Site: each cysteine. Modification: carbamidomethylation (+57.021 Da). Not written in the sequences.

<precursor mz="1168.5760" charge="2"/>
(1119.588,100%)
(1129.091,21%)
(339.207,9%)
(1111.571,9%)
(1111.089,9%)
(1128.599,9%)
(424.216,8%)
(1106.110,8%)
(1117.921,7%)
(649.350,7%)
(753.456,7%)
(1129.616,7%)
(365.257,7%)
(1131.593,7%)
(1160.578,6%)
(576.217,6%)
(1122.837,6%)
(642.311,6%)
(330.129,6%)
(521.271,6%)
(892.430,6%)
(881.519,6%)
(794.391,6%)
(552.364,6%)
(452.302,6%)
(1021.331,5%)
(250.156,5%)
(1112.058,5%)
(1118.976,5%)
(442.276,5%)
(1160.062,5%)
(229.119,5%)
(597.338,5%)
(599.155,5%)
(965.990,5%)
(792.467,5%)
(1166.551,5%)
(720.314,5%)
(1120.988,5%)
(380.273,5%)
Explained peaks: 442.276 y4+ | 753.456 y7+ | 881.519 y8+ | 649.350 b5+ | 892.430 b7+ | 339.207 b3-H3PO4+ | 452.302 b4-H3PO4+ | 1119.588 parent-H3PO4++ | 1160.062 parent-NH3++ | 229.119 int VE
First choice: RIS(+79.97)IVENCFGAAGQPLTIPGR
Conf.: 0.90
Chemical formula: C98H163N30O32PS | Monoisotopic mass: 2335.1508 Da | Precursor mass error: -5.7 ppm | Share of listed intensity explained: 44% | Bonds covered: 5 of 20 | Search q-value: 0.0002 | From protein: Pleckstrin homology domain-containing family F member 2 (PLEKHF2, Q9H8W4) | Residues: 14-34 | Species: Homo sapiens | Precursor neutral mass: 2335.137 Da

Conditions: Sampled organism(s): Homo sapiens. Peptides were produced with trypsin as the protease. Which instrument? autoflex.